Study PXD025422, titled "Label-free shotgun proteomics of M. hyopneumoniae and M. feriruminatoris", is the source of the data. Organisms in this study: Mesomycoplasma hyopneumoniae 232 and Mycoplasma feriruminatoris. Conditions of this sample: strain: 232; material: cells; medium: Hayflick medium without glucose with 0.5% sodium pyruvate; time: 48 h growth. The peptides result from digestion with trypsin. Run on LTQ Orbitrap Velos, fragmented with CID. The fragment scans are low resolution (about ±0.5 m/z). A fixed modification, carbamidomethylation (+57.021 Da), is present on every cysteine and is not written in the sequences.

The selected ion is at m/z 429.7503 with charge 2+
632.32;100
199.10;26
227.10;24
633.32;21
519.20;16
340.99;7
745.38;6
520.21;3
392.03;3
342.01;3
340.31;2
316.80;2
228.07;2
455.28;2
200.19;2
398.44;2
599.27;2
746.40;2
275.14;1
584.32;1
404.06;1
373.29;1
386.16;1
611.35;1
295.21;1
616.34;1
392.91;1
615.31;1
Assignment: LLIDEQK (prob. 0.99)
Molecular formula: C38H67N9O13
Error: +0.2 ppm
Bond coverage: 5 of 6
Taxon: Mesomycoplasma hyopneumoniae
Assignments:
y2 275.14
y4 519.20
y5 632.32
y5^2 316.80
y6 745.38
b2 227.10
b3 340.31
b4 455.28
b5 584.32
a2 199.10
y4 13C 520.21
y5 13C 633.32
y6 13C 746.40